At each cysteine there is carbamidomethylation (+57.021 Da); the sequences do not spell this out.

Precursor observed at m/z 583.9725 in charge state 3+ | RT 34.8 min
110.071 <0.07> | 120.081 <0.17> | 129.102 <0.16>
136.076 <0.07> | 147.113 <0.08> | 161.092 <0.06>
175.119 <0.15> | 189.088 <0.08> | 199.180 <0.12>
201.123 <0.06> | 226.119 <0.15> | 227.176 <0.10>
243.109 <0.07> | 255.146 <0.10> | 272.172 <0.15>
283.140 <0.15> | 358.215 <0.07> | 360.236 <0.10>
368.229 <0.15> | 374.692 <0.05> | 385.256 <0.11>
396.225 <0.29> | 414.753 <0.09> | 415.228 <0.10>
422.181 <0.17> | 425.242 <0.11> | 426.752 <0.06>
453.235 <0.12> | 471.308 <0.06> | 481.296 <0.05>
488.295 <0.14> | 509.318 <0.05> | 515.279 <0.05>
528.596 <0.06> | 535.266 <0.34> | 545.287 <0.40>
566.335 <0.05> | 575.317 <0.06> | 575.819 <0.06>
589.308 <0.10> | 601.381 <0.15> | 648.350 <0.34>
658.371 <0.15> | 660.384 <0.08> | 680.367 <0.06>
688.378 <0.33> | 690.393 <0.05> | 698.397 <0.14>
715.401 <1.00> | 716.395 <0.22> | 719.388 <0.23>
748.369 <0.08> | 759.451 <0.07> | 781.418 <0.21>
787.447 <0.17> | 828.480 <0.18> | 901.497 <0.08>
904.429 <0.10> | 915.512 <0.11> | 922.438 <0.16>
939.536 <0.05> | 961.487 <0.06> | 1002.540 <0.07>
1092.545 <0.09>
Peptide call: STFRQQSSLGLCIPR (prob. 99%)
Modifications: only the fixed ones
Monoisotopic mass: 1748.8992 Da
Error: -2.0 ppm
Bonds covered: 9 of 14
Precursor neutral mass: 1748.896 Da
Stretches of unproven order: S1-T2, F3-Q6, L9-G10
Fragment ions: 175.119 = y1, 272.172 = y2, 385.256 = y3, 545.287 = y4, 658.371 = y5, 828.480 = y7, 915.512 = y8, 1002.540 = y9, 781.418 = y13++, 189.088 = b2, 748.369 = b6, 374.692 = b6++, 922.438 = b8, 1092.545 = b10, 255.146 = y2-NH3, 368.229 = y3-NH3, 904.429 = b8-H2O, 161.092 = a2, 201.123 = SL internal, 120.081 = immonium F

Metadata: The peptide ions were fragmented by HCD. Origin: chemical peptide synthesis.